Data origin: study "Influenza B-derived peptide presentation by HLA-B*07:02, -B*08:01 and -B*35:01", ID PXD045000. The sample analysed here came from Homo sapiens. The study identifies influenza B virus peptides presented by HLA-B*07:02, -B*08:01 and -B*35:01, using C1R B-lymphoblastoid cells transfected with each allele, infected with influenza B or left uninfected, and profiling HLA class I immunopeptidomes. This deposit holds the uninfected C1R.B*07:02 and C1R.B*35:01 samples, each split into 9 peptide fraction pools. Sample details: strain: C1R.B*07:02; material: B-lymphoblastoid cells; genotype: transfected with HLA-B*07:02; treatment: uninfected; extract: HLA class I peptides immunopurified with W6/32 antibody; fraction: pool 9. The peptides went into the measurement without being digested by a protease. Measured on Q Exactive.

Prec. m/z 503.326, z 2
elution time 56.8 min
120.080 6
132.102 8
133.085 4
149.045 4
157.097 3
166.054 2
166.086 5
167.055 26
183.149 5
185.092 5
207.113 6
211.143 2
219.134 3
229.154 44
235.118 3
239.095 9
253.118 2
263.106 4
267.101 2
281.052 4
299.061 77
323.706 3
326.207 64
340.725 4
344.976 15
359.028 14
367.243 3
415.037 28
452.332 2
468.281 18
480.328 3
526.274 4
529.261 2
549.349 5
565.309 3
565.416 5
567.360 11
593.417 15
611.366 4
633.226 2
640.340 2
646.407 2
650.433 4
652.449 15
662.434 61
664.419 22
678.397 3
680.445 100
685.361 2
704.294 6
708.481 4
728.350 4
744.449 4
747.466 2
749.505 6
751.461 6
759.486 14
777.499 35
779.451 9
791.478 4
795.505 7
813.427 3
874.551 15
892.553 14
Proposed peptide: LPRLLSPPL [firm, 99%]
Formula: C48H84N12O11; Theoretical neutral mass: 1004.6383 Da; Backbone bonds with an ion: 8 of 8; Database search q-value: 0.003; Protein match: Attractin (ATRN, O75882)
Peak labels:
ion	m/z
y1	132.102
y2	229.154
y3	326.207
y7	795.505
y8	892.553
b2	211.143
b3	367.243
b4	480.328
b5	593.417
b6	680.445
b6^2+	340.725
b7	777.499
b8	874.551
b6-H2O	662.434
b7-H2O	759.486
a2	183.149
a4	452.332
a5	565.416
a6	652.449
a7	749.505
SP-CO internal	157.097
SP internal	185.092
PRLLS internal	567.360